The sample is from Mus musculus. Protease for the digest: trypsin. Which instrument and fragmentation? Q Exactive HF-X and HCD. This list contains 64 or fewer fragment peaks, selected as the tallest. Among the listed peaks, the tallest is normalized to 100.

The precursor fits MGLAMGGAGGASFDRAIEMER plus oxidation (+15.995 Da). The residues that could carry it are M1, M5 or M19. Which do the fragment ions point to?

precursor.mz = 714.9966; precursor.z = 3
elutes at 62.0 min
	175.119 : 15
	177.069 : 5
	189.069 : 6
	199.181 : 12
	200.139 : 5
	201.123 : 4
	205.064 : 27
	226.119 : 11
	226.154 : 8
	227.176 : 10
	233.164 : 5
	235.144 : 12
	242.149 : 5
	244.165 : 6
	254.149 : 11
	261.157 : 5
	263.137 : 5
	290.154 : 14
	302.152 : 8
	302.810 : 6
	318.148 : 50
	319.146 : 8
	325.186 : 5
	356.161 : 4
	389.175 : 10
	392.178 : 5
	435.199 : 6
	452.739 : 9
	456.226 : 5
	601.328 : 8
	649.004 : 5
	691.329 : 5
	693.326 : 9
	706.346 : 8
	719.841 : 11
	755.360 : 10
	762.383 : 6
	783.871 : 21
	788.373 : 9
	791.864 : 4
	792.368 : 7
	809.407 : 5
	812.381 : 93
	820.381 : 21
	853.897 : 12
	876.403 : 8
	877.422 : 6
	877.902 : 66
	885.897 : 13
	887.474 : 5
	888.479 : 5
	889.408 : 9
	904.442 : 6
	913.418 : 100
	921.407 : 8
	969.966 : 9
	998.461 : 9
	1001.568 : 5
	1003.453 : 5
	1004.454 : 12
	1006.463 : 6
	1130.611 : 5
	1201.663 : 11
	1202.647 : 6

Answer: M1 (M(+15.99)GLAMGGAGGASFDRAIEMER). Agreement with b3 at 318.148, y17(2+) at 877.902 and y18(2+) at 913.418 is found for M1 but not for M5. Ion evidence (y16(2+) at 812.381, y17(2+) at 877.902 and y18(2+) at 913.418) fits M1, not M19.

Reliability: confident, 98%
Fragment annotation:
m/z 175.119: y1
m/z 177.069: a2
m/z 189.069: internal-MG
m/z 205.064: b2
m/z 242.149: internal-GLA
m/z 254.149: b3-CH4SO
m/z 290.154: a3
m/z 318.148: b3
m/z 325.186: b4-CH4SO
m/z 435.199: y3
m/z 452.739: y7(2+)
m/z 456.226: b5-CH4SO
m/z 691.329: y12(2+)
m/z 719.841: y13(2+)
m/z 755.360: y14(2+)
m/z 783.871: y15(2+)
m/z 812.381: y16(2+)
m/z 877.902: y17(2+)
m/z 913.418: y18(2+)
m/z 969.966: y19(2+)